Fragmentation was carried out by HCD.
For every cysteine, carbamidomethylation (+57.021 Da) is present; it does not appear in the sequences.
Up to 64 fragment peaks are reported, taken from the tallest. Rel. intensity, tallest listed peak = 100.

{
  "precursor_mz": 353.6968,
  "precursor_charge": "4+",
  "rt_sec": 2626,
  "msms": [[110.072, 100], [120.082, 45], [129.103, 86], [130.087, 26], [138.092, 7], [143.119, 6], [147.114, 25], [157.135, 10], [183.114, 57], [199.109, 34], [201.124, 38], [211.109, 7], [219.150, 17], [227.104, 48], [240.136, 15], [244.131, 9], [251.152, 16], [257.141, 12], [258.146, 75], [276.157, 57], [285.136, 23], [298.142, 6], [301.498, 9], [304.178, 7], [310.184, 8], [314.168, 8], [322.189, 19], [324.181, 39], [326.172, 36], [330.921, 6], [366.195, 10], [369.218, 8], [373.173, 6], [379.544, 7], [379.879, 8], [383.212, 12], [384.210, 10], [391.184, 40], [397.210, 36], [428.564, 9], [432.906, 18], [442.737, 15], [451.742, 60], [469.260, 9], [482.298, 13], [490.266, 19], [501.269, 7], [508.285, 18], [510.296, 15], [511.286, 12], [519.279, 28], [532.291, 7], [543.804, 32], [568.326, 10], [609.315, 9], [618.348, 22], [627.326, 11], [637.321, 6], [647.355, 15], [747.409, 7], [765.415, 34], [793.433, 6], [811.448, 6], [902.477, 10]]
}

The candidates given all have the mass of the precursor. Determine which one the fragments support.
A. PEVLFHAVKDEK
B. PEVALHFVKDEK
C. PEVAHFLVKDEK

B (PEVALHFVKDEK). Matched ions (b and y): 10 for A, 19 for B and 12 for C.

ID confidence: 99%
Assigned peaks: imm(H) 110.072 | imm(F) 120.082 | y1-H2O 129.103 | y1-NH3 130.087 | y1 147.114 | a2 199.109 | b2 227.104 | int KD 244.131 | int LH 251.152 | int HF-CO 257.141 | y2-H2O 258.146 | y2 276.157 | int HF 285.136 | y7 3+ 301.498 | int ALH 322.189 | b6 2+ 324.181 | b3 326.172 | a4 369.218 | y3-H2O 373.173 | b10 3+ 379.544 | b10 3+ isotope 379.879 | y6 2+ 383.212 | y3 391.184 | b4 397.210 | y7-H2O 2+ 442.737 | y7 2+ 451.742 | int ALHF 469.260 | a5 482.298 | int FVKD 490.266 | y4-H2O 501.269 | y8 2+ 508.285 | b5 510.296 | y4 519.279 | y9 2+ 543.804 | y5 618.348 | b6 647.355 | y6-H2O 747.409 | y6 765.415 | y7 902.477